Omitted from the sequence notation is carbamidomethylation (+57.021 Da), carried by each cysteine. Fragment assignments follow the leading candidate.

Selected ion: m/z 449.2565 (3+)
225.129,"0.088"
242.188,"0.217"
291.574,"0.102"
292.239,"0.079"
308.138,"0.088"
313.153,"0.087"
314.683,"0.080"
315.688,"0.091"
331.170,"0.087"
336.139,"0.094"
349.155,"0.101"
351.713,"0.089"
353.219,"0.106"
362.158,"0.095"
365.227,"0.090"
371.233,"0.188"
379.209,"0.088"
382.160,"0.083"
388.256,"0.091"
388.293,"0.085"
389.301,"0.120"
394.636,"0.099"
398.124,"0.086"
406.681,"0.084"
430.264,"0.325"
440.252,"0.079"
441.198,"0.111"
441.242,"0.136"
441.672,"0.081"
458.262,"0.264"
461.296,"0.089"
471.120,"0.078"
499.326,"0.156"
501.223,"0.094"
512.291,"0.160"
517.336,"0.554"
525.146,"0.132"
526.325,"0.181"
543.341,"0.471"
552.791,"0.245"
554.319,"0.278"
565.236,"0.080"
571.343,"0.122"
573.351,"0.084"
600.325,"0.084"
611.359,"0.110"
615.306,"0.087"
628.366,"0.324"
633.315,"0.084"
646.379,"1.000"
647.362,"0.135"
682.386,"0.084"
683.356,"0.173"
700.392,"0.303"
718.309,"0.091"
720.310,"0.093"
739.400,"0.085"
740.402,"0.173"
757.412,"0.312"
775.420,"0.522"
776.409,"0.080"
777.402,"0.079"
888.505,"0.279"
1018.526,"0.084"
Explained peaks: y(3) +LKK (388.293), y(4) +E (517.336), y(5) +E (646.379), y(6) +E (775.420), y(7) +L (888.505), y(9)++ +SE (552.791), b(2) +KI (242.188), b(4) +SE (458.262), b(5) +L (571.343), b(6) +E (700.392), b(10)++ (600.325), y(4)-H2O (499.326), y(5)-H2O (628.366), y(5)-H2O++ (314.683), y(6)-H2O (757.412), y(6)-H2O++ (379.209), b(4)-H2O (440.252), b(5)-NH3 (554.319), b(6)-H2O (682.386), b(6)-NH3 (683.356), a(4) (430.264), int(ELK-H2O) (353.219), int(ELK) (371.233), int(ELEE) (501.223)
Ranking:
1. KISELEEELKK, 0.99
Calculated monoisotopic mass: 1344.7500 Da

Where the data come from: Organism of origin: Adineta vaga. Experimental condition: material: whole animal soluble protein extract. Digest: trypsin. Which instrument? timsTOF Pro.